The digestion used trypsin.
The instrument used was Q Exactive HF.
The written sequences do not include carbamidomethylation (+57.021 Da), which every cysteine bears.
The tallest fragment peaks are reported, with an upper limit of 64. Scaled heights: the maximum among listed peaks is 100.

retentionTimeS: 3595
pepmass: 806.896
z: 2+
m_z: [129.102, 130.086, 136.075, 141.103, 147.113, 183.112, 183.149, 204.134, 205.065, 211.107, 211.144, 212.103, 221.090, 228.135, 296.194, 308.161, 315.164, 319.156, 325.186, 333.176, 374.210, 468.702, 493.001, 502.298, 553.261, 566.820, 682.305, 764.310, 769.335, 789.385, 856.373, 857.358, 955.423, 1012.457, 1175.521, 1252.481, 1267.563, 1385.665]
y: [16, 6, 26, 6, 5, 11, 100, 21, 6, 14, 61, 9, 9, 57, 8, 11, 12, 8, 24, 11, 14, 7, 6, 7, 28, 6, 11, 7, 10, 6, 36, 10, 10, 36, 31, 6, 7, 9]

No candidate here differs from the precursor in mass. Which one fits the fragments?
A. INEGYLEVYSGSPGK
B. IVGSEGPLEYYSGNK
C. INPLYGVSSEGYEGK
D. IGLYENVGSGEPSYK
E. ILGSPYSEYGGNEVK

Candidate C, INPLYGVSSEGYEGK. Ion matches (b and y): 4 for A, 1 for B, 12 for C, 1 for D and 1 for E.

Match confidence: firm
Assigned peaks:
| m/z | ion |
|---|---|
| 129.102 | y_1-H2O |
| 130.086 | y_1-NH3 |
| 136.075 | imm. Y |
| 147.113 | y_1 |
| 183.149 | int PL-CO |
| 204.134 | y_2 |
| 211.107 | b_2-NH3 |
| 211.144 | int PL |
| 212.103 | int NP |
| 221.090 | int YG |
| 228.135 | b_2 |
| 308.161 | b_3-NH3 |
| 315.164 | y_3-H2O |
| 325.186 | b_3 |
| 333.176 | y_3 |
| 374.210 | int PLY |
| 553.261 | y_5 |
| 682.305 | y_6 |
| 769.335 | y_7 |
| 856.373 | y_8 |
| 1012.457 | y_10 |
| 1175.521 | y_11 |
| 1385.665 | y_13 |